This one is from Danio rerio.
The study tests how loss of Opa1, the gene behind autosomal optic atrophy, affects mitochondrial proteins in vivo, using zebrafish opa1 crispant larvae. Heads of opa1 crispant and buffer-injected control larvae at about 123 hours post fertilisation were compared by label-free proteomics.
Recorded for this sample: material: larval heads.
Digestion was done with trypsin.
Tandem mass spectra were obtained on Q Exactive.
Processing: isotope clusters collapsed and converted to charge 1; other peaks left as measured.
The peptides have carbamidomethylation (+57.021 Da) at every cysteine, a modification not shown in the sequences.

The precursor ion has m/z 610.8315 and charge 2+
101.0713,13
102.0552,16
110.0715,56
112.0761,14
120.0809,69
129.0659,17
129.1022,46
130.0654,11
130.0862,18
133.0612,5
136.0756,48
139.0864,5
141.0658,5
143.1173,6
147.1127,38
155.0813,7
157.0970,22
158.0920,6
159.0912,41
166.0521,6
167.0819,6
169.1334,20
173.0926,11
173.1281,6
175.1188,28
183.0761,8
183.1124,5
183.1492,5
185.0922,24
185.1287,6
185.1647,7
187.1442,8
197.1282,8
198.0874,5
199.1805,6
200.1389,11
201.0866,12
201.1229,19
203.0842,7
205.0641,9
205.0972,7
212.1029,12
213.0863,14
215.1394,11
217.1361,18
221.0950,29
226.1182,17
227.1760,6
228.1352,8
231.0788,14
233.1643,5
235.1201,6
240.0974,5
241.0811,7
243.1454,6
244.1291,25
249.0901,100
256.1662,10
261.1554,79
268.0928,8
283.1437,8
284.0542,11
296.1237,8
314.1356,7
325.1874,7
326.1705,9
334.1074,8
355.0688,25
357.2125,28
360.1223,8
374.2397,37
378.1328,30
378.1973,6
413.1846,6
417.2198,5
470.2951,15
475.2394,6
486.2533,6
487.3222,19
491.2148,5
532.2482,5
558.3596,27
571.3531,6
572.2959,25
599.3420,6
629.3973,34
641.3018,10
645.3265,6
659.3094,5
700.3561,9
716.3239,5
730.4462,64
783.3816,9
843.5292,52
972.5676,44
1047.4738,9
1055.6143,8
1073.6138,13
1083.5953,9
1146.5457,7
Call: M(+15.99)TELTAALINK (99%)
Chemical formula: C52H93N13O18S; Backbone bonds with an ion: 10 of 10; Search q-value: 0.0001; Source protein: Titin isoform X1 (ttn.1, A0AC58GHJ4); Location: 15835-15845; Order not fixed by the main ion series: none
Fragment assignments: 102.06: immonium E, 129.10: y1-H2O, 130.09: y1-NH3, 147.11: y1, 155.08: internal TA-H2O, 173.09: internal TA, 185.09: b2-CH4SO, 185.13: internal AL, 187.14: internal LT-CO, 197.13: internal LT-H2O, 199.18: internal LI-CO, 200.14: internal IN-CO, 215.14: internal LT, 221.10: a2, 227.18: internal LI, 228.14: internal IN, 231.08: b2-H2O, 243.15: y2-H2O, 244.13: y2-NH3, 249.09: b2, 256.17: internal AAL, 261.16: y2, 314.14: b3-CH4SO, 357.21: y3-NH3, 360.12: b3-H2O, 374.24: y3, 378.13: b3, 470.30: y4-NH3, 487.32: y4, 491.21: b4, 558.36: y5, 629.40: y6, 716.32: b7-H2O, 730.45: y7, 843.53: y8, 972.57: y9, 1055.61: y10-H2O, 1073.61: y10